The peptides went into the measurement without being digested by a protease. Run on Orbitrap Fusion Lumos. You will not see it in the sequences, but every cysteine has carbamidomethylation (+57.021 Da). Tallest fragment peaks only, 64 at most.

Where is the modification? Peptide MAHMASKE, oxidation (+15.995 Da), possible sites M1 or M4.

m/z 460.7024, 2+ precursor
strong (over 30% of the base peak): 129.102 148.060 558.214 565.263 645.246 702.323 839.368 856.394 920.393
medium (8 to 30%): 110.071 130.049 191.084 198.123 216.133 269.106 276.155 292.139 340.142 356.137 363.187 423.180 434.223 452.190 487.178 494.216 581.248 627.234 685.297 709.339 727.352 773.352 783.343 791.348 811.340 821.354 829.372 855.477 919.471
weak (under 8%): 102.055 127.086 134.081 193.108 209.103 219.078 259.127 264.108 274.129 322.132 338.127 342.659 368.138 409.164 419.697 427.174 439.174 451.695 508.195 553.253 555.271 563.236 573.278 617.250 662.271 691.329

The residue carrying it is M1: M(ox)AHMASKE. Localization to M1 is in line with b3 at 356.137, y5 at 565.263 and y6 at 702.323; localization to M4 is not.

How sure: 0.99
Fragment assignments: 102.06 (imm E) | 110.07 (imm H) | 130.05 (y1-H2O) | 148.06 (y1) | 191.08 (a2) | 198.12 (int(SK-H2O)) | 209.10 (y4-NH3++) | 216.13 (int(SK)) | 219.08 (b2) | 259.13 (y2-NH3) | 269.11 (int(HM)) | 274.13 (y5-H2O++) | 276.16 (y2) | 292.14 (b3-CH4SO) | 338.13 (b3-H2O) | 340.14 (int(AHM)) | 342.66 (y6-H2O++) | 356.14 (b3) | 363.19 (y3) | 423.18 (b4-CH4SO) | 427.17 (int(HMAS)) | 434.22 (y4) | 451.70 (parent-H2O++) | 452.19 (parent-NH3++) | 487.18 (b4) | 494.22 (b5-CH4SO) | 558.21 (b5) | 565.26 (y5) | 581.25 (b6-CH4SO) | 617.25 (a6) | 627.23 (b6-H2O) | 645.25 (b6) | 685.30 (y6-NH3) | 702.32 (y6) | 709.34 (b7-CH4SO) | 920.39 (parent)